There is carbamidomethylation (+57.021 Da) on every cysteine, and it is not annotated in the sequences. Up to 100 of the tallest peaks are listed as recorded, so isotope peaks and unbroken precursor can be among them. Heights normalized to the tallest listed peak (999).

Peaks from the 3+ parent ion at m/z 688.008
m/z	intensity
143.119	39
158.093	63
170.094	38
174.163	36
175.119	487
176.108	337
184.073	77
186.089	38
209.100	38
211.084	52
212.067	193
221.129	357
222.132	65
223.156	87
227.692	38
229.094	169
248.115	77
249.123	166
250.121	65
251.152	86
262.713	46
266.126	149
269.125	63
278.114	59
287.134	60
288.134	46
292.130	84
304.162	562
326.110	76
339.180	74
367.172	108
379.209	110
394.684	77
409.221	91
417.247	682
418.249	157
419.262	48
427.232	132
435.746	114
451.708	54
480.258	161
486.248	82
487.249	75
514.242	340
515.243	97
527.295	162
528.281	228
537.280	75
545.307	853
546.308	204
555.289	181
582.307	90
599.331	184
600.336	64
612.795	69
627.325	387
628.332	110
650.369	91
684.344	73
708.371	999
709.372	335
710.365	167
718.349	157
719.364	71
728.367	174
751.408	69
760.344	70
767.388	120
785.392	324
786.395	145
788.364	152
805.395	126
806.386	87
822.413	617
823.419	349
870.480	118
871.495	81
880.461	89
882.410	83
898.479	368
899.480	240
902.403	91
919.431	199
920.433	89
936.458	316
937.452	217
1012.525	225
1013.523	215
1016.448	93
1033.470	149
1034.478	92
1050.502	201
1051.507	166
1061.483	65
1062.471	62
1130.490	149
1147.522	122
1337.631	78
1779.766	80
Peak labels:
158.093,y1-NH3
175.119,y1
221.129,a2
222.132,a2 iso1
223.156,internal HI-CO
229.094,internal NN
249.123,b2
250.121,internal NY-CO
251.152,internal HI
266.126,internal GAH
278.114,internal NY
287.134,y2-NH3
292.130,internal YQ
304.162,y2
367.172,internal TGAH
379.209,internal GAHI
409.221,internal HITG
417.247,y3
418.249,y3 iso1
486.248,a5
514.242,b5
515.243,b5 iso1
527.295,y4-H2O
528.281,y4-NH3
545.307,y4
546.308,y4 iso1
599.331,a6
600.336,a6 iso1
627.325,b6
628.332,b6 iso1
708.371,y5
709.372,y5 iso1
710.365,b7-H2O
718.349,y12^2
728.367,b7
767.388,b8-H2O
785.392,b8
786.395,b8 iso1
822.413,y6
823.419,y6 iso1
870.480,a9
880.461,b9-H2O
898.479,b9
899.480,b9 iso1
919.431,y7-NH3
920.433,y7-NH3 iso1
936.458,y7
1012.525,b10
1013.523,b10 iso1
1033.470,y8-NH3
1034.478,y8-NH3 iso1
1050.502,y8
1051.507,y8 iso1
1147.522,y9-NH3
1337.631,b13-NH3
Candidate peptides:
#1 FTGAHITGLNNNNYQIER, probability 0.99
Elemental formula: C89H136N28O29
Calculated monoisotopic mass: 2061.0028 Da
Share of listed intensity explained: 76%
Cleavages seen: 14 of 17
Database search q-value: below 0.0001
Observed mass: 2061.002 Da
Residues whose order the peaks leave open: F1-T2, G3-H5

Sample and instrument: The sample was taken from Fusarium graminearum. The sample: extract: stress granule-enriched fraction. The protease used was trypsin. Data were collected on Q Exactive.